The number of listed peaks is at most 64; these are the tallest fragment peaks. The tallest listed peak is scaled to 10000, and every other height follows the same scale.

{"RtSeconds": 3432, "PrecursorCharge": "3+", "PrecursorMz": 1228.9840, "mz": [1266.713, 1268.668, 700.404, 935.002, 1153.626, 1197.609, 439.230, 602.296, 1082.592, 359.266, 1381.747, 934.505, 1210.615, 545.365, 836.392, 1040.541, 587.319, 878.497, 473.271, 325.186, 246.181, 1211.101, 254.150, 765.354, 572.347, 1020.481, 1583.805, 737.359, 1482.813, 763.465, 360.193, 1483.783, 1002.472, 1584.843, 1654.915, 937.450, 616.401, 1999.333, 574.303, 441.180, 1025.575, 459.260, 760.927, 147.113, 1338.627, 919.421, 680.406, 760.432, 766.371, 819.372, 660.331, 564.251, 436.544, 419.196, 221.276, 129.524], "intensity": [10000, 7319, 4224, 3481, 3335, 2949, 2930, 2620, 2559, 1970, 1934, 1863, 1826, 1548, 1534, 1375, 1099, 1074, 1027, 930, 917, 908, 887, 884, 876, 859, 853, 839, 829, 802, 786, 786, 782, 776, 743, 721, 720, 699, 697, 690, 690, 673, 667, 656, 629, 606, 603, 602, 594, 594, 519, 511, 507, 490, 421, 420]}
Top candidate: IPYVVQPDQIIPGVANYYATTIADGFDFASVLVK
Match probability: 99%
Other contenders: none found
Molecular formula: C174H262N38O50
Theoretical neutral mass: 3683.9127 Da
Mass error: +4.7 ppm
Organism: Cellulophaga lytica
Observed mass: 3683.930 Da
Specificity: one end was not made by the enzyme
Residues the ladder does not order: I1-V4, P7-Q9, P12-A19, S30-V31
Annotated peaks:
mz,ion
147.113,y1
246.181,y2
254.150,int(PGV)
325.186,int(VQP)
359.266,y3
360.193,int(PYV)
439.230,int(PGVAN)
441.180,int(NYY)
459.260,int(PYVV)
473.271,b4
545.365,y5
572.347,b5
587.319,int(PYVVQ)
602.296,int(PGVANY)
616.401,y6
700.404,b6
763.465,y7
878.497,y8
1025.575,y9
1040.541,b9
1082.592,y10
1153.626,b10
1197.609,y11
1266.713,b11
1268.668,y12
1381.747,y13
1482.813,y14
1583.805,y15

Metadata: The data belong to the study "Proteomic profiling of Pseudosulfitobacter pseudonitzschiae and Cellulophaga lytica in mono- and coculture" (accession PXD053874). The study's record names Cellulophaga lytica and Pseudosulfitobacter pseudonitzschiae. Sample conditions: material: cells from agar colonies; medium: RMAR agar (1.2% agar). Peptides were produced with trypsin as the protease. The spectra come from Orbitrap Exploris 480, and fragmentation was by HCD.